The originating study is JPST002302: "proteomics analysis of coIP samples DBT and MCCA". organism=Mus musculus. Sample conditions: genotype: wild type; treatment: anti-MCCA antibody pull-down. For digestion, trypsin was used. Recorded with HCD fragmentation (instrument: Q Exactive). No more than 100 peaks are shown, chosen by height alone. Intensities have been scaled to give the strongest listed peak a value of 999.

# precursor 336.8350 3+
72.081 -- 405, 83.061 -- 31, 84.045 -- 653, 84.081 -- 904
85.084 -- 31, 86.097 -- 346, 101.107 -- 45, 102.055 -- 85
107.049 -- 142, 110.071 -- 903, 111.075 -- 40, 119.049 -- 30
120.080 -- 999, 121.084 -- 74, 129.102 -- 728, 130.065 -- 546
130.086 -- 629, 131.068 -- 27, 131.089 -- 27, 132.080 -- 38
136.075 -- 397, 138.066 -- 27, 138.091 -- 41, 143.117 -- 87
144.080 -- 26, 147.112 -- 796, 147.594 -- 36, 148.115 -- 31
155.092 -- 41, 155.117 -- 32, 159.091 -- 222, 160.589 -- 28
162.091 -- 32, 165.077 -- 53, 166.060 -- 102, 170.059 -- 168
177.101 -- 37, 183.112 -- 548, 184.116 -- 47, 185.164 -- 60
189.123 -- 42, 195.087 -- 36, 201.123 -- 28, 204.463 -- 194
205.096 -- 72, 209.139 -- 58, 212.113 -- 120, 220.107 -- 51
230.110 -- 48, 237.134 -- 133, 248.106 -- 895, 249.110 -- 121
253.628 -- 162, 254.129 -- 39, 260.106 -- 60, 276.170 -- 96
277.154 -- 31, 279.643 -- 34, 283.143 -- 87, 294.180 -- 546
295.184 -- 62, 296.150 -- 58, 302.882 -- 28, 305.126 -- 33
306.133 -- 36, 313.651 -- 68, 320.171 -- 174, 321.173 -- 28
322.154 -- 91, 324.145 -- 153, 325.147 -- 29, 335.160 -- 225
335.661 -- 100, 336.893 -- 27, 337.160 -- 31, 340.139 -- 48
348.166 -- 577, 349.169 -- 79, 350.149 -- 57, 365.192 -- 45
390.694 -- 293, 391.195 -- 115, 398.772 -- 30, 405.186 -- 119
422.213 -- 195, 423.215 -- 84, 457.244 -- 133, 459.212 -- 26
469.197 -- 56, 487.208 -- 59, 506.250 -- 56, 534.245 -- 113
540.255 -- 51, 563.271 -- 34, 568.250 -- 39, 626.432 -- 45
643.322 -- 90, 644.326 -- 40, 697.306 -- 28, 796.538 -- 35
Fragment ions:
ion	m/z
V immonium	72.081
E-H2O immonium	84.045
K-NH3 immonium	84.081
K-NH3 immonium 13C	85.084
K immonium	101.107
a1	102.055
H immonium	110.071
H immonium 13C	111.075
F immonium	120.080
F immonium 13C	121.084
y1-H2O	129.102
y1-NH3	130.086
y1-NH3 13C	131.089
Y immonium	136.075
y1	147.112
y2(2+)	147.594
y1 13C	148.115
W immonium	159.091
a2	201.123
internal-VH-CO	209.139
internal-VH	237.134
y2-H2O	276.170
y2-NH3	277.154
y2	294.180
y2 13C	295.184
internal-HW-CO	296.150
y4-NH3(2+)	313.651
internal-WY-CO	322.154
internal-HW	324.145
internal-HW 13C	325.147
b3-H2O	348.166
b3-H2O 13C	349.169
internal-WY	350.149
y5(2+)	390.694
y5(2+) 13C	391.195
internal-VHW	423.215
y3	457.244
internal-HWY	487.208
b4-H2O	534.245
y4	643.322
y4 13C	644.326
b5-H2O	697.306
Ranked matches:
1) EVHWYFK (prob. 99%)
Mods: none
Theoretical neutral mass: 1007.4865 Da
Precursor mass error: -3.3 ppm
Share of listed intensity explained: 63%
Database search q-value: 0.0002
Protein: Titin (Ttn, A2ASS6)
Position in protein: 4279-4285
Order not shown by the fragments: E1-V2